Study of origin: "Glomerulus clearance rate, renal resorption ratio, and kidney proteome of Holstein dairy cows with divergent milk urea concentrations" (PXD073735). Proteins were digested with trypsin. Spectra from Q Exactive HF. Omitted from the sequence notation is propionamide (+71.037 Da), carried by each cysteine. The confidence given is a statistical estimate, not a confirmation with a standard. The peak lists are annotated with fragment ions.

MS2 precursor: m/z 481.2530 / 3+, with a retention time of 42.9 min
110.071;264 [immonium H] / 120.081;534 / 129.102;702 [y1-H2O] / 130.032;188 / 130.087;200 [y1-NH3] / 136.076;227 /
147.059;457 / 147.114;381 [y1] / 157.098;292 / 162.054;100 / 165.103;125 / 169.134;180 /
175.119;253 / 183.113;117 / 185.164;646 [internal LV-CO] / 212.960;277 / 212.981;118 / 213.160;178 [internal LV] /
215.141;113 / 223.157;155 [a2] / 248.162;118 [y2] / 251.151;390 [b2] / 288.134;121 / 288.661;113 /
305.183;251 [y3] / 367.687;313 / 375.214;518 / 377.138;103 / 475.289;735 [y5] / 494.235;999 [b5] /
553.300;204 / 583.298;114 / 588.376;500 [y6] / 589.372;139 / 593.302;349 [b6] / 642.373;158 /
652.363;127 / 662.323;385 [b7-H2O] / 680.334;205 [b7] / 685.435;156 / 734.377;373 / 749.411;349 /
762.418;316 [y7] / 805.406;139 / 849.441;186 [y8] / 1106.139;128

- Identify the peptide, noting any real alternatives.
  HLGGEVSCLVAGTK (0.99)

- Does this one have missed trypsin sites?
  Missed sites: 0.

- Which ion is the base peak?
  The ion at m/z 494.235 is b5, corresponding to the first 5 residues (HLGGE), charge 1+.

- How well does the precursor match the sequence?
  Referenced to the computed m/z of 481.2538, the error is -1.6 ppm.

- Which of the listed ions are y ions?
  y1, y2, y3, y5, y6, y7 and y8.